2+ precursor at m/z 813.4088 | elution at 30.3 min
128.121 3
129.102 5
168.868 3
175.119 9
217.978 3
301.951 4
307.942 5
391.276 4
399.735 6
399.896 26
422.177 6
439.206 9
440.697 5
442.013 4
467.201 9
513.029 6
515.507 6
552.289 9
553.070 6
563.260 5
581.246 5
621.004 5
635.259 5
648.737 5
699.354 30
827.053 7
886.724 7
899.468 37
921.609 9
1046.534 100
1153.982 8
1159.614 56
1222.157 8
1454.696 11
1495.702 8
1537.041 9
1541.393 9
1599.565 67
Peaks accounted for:
- y1 +R, 175.119
- y6, 699.354
- y8 +TV, 899.468
- y9 +F, 1046.534
- y10 +L, 1159.614
- b5, 467.201
- b6-NH3, 563.260
- a5, 439.206
Top hit: GNTGHLFTVHSQTAR
Estimated probability: 0.90
Modified residues: none
Precursor error: -2.4 ppm
Bond coverage: 5 of 14
Species: Schistosoma mansoni
Neutral mass: 1624.803 Da
Order not fixed by the main ion series: G1-H5, T8-V9, H10-A14

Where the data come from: The origin of the sample is Schistosoma mansoni. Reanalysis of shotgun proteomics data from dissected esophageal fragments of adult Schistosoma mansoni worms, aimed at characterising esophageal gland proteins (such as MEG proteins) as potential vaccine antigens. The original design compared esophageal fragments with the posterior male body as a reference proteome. Sample conditions: material: esophageal fragment of adult worm; time: adult, 45 days after mouse infection. The digest was prepared with trypsin. MS used: Q Exactive HF.